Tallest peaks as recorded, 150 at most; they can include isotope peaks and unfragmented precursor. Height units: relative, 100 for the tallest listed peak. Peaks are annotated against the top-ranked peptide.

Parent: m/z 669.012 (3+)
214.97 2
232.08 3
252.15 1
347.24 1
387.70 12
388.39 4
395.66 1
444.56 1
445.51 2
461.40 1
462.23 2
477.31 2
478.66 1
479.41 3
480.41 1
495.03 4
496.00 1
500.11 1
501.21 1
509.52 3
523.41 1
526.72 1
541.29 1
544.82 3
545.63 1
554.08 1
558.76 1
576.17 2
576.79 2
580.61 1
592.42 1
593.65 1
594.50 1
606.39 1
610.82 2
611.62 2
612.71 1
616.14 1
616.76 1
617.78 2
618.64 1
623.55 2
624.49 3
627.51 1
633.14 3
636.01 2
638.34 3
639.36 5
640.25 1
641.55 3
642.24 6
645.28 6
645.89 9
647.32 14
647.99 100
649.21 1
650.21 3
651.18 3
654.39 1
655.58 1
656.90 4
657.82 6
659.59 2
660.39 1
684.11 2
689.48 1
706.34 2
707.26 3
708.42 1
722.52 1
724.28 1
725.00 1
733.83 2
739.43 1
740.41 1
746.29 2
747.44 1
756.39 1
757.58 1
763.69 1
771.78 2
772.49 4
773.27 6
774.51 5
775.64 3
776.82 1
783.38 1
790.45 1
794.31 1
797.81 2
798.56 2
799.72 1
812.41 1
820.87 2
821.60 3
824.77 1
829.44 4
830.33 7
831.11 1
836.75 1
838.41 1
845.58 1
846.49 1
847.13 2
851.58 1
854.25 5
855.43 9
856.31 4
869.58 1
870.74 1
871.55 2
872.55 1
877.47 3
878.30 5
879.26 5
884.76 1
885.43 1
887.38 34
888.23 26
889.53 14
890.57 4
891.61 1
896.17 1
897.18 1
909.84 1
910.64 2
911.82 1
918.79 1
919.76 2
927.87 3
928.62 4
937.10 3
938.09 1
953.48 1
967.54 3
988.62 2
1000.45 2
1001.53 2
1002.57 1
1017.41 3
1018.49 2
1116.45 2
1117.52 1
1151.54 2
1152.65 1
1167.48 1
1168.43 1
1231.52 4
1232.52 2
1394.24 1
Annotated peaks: 479.41 is y4, 611.62 is y5, 387.70 is y6^2, 889.53 is y7, 495.03 is y8^2, 1151.54 is y9, 772.49 is y12^2, 887.38 is y14^2, 967.54 is y15^2, 232.08 is b2, 707.26 is b6, 854.25 is b7, 1017.41 is b8, 1231.52 is b10, 877.47 is b14^2, 927.87 is b15^2, 480.41 is y4 M+1, 612.71 is y5 M+1, 708.42 is b6 M+1, 890.57 is y7 M+1, 1018.49 is b8 M+1, 1152.65 is y9 M+1, 1232.52 is b10 M+1
Assignment: AC(cam)DDK(+4)IM(ox)YVDYK(+4)NITK(+4)
Assignment confidence: high
Modified residues: carbamidomethylation on C2, a SILAC label on K5, oxidation on M7, a SILAC label on K12 and a SILAC label on K16 | Monoisotopic mass: 2004.0086 Da | Source protein: Pyruvate kinase 1 (CDC19, P00549) | Location: 120-135 | Species: Saccharomyces cerevisiae | Neutral mass: 2004.014 Da

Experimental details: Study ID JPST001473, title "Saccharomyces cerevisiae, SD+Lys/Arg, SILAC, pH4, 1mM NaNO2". The sample material stems from Saccharomyces cerevisiae. Recorded for this sample: material: whole cells; medium: SD medium pH 4.0 with arginine and lysine; time: 1 h; extract: SDS-PAGE gel slice, trypsin digest; silac mix: light untreated control and heavy 1 mM NaNO2. The sample was digested using trypsin. MS2 spectra: CID, acquired on LTQ Orbitrap. Low-resolution MS/MS; allow 0.5 m/z on fragment masses.